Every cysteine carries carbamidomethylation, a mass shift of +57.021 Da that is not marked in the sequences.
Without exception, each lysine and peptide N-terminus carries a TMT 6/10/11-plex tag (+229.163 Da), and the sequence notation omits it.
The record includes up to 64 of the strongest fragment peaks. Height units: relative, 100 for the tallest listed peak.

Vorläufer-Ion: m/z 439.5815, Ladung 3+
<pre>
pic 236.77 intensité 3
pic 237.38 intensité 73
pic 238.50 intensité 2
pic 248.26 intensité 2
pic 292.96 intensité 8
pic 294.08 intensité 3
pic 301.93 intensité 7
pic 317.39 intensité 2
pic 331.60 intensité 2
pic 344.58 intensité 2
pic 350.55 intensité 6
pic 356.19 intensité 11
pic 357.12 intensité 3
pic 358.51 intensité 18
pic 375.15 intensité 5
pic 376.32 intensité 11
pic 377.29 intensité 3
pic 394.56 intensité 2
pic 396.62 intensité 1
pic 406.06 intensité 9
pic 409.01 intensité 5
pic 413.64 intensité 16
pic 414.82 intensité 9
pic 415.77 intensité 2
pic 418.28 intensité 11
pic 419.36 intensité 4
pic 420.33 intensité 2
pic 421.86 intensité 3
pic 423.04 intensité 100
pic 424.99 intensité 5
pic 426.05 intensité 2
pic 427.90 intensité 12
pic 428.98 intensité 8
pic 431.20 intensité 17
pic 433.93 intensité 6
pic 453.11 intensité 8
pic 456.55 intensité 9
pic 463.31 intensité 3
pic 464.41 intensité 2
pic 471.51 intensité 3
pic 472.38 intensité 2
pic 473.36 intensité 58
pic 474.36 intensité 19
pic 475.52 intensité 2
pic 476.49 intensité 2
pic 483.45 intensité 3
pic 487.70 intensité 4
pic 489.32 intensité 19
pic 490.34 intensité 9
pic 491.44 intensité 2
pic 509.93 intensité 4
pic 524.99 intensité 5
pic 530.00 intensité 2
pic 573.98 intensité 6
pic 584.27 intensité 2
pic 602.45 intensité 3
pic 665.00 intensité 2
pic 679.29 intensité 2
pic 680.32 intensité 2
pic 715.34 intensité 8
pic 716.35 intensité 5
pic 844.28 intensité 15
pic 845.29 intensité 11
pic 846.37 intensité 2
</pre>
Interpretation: QMPEEPK
Match probability: 99%
Other contenders: none in contention
Elemental formula: C52[13C]8H99N11[15N]2O17S; Calculated mass: 1315.7212 Da; Precursor error: +1.1 ppm; Intensity explained: 57%; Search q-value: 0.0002; Protein match: SEC23-interacting protein (SEC23IP, Q9Y6Y8); Position in protein: 624-630; Observed mass: 1315.723 Da; Order taken from the database: Q1-M2, P3-E4
Assigned peaks:
mz,ion
237.38,y2++
358.51,b4++
376.32,y1
377.29,y1 13C
413.64,b5-H2O++
423.04,b5++
473.36,y2
474.36,y2 13C
489.32,b2
602.45,y3
715.34,b4
716.35,b4 13C

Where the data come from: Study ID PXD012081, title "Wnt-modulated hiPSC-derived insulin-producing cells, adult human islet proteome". Origin (species): Homo sapiens. Experimental condition: run type: fraction series; material: hiPSC-derived pancreatic endocrine cells and adult pancreatic islets (mixed in TMT pool); extract: basic pH reversed-phase peptide fraction. Protease for the digest: trypsin. Spectra were acquired by CID fragmentation; the instrument was Orbitrap Fusion. Expect fragment mass errors of up to 0.5 m/z.